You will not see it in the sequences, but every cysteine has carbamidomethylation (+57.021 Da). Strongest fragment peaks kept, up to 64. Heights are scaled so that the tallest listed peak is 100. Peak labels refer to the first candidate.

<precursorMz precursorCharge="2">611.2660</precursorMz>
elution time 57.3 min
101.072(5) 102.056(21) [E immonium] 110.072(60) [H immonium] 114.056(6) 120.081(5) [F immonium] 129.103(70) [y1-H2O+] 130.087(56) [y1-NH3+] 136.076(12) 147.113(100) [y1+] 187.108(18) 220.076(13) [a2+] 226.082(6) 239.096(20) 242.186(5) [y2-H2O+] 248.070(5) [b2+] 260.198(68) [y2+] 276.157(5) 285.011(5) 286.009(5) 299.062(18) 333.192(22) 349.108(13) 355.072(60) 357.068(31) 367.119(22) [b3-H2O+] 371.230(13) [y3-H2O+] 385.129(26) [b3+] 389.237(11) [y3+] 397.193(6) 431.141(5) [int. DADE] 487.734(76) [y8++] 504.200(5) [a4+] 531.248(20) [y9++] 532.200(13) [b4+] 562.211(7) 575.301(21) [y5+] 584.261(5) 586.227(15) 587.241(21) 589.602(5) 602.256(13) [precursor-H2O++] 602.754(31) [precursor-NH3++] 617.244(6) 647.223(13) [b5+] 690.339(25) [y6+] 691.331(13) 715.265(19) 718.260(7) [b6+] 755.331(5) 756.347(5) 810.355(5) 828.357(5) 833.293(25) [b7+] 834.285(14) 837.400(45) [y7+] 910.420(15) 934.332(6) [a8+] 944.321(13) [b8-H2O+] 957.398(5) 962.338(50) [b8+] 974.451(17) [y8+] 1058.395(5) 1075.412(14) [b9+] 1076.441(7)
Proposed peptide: CSHFDADEIK
Confidence in the match: 0.99
Modified residues: only the fixed ones
Formula: C51H76N14O19S
Calculated monoisotopic mass: 1220.5132 Da
Mass error: +3.5 ppm
Backbone bonds with an ion: 9 of 9
Protein match: Calcineurin subunit B type 1 (PPP3R1, P63098)
Protein's organism: Homo sapiens
Observed mass: 1220.517 Da

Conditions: The sample originates from Homo sapiens. The sample: material: colorectal tissue, microdissected cells (FFPE); clinical group: adenoma. The experiment used HCD for fragmentation.